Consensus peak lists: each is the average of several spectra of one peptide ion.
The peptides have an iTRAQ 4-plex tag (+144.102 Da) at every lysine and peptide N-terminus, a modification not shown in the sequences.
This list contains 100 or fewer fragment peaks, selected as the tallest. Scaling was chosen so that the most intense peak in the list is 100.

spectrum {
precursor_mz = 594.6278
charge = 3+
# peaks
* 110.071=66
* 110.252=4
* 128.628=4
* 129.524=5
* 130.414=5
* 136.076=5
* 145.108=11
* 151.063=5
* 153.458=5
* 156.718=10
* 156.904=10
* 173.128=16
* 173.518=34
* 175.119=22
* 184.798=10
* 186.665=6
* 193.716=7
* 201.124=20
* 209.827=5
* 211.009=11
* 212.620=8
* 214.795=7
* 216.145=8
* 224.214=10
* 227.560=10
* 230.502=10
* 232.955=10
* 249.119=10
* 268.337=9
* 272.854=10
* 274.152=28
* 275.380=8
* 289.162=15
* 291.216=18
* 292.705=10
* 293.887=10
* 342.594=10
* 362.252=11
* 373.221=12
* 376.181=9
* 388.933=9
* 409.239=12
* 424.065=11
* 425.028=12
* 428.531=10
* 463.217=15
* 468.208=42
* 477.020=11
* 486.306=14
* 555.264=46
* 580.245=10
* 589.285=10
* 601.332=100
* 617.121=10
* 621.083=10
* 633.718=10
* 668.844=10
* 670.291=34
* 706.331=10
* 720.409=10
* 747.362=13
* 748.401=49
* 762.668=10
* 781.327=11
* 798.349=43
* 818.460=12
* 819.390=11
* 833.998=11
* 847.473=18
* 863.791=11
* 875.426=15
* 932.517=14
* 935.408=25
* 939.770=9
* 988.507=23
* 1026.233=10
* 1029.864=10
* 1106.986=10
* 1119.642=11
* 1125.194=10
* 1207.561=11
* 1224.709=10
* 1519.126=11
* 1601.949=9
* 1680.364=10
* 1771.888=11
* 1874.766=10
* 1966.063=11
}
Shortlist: {"EVLDFVHQDHENR": "99%"}
Explained intensity: 43% | Backbone bonds with an ion: 11 of 12 | Order taken from the database: H10-E11
Peak labels: immonium H at 110.071, tag ion at 145.108, y1 at 175.119, b1 at 274.152, y2 at 289.162, b2 at 373.221, y7(2+) at 468.208, b3 at 486.306, y4 at 555.264, b4 at 601.332, y5 at 670.291, a5 at 720.409, b11(2+) at 747.362, b5 at 748.401, y6-NH3 at 781.327, y6 at 798.349, b6 at 847.473, y7 at 935.408

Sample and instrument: Organism(s): Plasmodium falciparum. Precursors were fragmented using HCD.